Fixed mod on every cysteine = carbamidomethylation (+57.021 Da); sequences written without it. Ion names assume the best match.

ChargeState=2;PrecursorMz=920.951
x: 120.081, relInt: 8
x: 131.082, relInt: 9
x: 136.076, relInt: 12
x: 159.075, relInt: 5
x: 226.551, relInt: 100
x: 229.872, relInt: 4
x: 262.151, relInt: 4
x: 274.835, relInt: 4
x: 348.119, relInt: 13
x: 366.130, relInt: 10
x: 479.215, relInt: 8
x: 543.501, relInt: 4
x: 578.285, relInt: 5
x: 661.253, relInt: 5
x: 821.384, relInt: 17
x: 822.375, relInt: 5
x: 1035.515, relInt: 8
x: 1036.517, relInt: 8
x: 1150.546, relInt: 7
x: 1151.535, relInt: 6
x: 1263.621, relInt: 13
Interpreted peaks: 262.151 = y_2 | 821.384 = y_7 | 1035.515 = y_9 | 1150.546 = y_10 | 1263.621 = y_11 | 366.130 = b_3 | 479.215 = b_4 | 578.285 = b_5 | 348.119 = b_3-H2O | 120.081 = immonium F | 136.076 = immonium Y | 1036.517 = y_9 M+1
Assignment: DSYLVLDTLPAEFDSR 90%
Modifications: none
Bonds covered: 7 of 15
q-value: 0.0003
Residues whose order the peaks leave open: D1-Y3, T8-L9, P10-D14, S15-R16

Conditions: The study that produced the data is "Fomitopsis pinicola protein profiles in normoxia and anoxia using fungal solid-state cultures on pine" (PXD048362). This sample is of Fomitopsis pinicola origin. Protease for the digest: trypsin. The data come from Orbitrap Exploris 480.